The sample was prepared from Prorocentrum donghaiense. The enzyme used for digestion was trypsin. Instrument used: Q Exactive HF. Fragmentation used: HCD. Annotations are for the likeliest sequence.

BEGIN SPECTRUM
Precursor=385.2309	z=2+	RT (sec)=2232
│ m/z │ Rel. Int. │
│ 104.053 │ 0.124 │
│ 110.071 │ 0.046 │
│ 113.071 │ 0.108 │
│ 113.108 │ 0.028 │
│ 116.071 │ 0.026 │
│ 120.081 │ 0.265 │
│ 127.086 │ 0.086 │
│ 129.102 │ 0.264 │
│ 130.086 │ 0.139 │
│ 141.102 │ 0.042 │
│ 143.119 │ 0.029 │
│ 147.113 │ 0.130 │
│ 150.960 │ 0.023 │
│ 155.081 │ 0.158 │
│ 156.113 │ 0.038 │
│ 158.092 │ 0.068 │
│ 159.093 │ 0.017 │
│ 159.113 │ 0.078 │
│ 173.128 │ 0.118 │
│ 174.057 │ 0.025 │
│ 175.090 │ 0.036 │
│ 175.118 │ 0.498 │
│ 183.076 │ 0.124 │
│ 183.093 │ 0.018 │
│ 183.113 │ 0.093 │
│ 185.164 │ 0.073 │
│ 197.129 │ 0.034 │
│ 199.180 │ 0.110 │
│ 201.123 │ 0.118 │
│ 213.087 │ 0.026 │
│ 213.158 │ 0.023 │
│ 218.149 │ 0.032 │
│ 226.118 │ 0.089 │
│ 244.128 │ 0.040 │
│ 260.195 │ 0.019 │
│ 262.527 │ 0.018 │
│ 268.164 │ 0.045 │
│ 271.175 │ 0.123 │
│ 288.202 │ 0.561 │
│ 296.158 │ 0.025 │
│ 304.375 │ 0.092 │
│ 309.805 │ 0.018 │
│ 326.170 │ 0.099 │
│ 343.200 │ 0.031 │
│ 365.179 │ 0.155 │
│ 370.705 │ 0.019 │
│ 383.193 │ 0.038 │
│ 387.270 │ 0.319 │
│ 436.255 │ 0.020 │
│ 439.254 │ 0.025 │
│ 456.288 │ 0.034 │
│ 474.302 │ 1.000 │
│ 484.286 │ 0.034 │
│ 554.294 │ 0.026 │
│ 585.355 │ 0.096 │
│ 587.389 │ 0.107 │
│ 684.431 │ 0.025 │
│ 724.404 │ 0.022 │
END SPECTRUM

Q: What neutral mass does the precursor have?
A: 768.447 Da, the result of (m/z minus 1.00728) times 2.

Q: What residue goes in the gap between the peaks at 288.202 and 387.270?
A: The residue matching the gap of 99.068 is valine (V), residue mass 99.068.

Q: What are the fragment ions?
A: y1 at 175.118 | y2 at 288.202 | y3 at 387.270 | y4 at 474.302 | y5 at 587.389 | b2 at 183.076 | b3 at 296.158 | b4 at 383.193 | y1-NH3 at 158.092 | y2-NH3 at 271.175 | y4-H2O at 456.288 | b4-H2O at 365.179 | a2 at 155.081 | a3 at 268.164 | int LS-CO at 173.128 | int LS-H2O at 183.113 | int VL-CO at 185.164 | int LS at 201.123 | int VL at 213.158 | y1-NH3 isotope at 159.093

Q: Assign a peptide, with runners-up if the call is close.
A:
- (pyro)-QALSVLR: 0.98

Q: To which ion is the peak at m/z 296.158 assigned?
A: m/z 296.158: b3, the first 3 residues (QAL), charge 1+.